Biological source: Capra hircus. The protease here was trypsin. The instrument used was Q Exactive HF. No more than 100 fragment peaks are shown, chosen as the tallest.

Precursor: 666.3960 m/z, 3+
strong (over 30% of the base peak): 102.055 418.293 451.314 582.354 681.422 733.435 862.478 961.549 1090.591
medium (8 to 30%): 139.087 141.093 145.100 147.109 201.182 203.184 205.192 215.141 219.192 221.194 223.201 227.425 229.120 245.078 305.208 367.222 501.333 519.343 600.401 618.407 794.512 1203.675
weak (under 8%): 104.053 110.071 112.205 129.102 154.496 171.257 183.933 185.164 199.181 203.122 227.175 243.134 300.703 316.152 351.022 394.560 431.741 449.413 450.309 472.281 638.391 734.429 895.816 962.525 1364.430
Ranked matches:
1. [+304.2054]-ITVDEVELLVMK[+304.2054] (prob. 99%)
Calculated mass: 1996.1740 Da; Precursor mass error: -3.9 ppm; Matched intensity: 66%; Bonds covered: 11 of 11; From protein: 26S proteasome non-ATPase regulatory subunit 13 (PSMD13, A0A452DT26); Residues: 302-313; Measured neutral mass: 1996.166 Da; Residues whose order the peaks leave open: none
Annotation: 102.055 immonium E, 104.053 immonium M, 199.181 LL-CO internal, 227.175 LL internal, 243.134 EL internal, 245.078 DE internal, 305.208 intact tag, 418.293 b_1, 451.314 y_1, 501.333 b_2-H2O, 519.343 b_2, 582.354 y_2, 600.401 b_3-H2O, 618.407 b_3, 681.422 y_3, 733.435 b_4, 794.512 y_4, 862.478 b_5, 961.549 b_6, 1090.591 b_7, 1203.675 b_8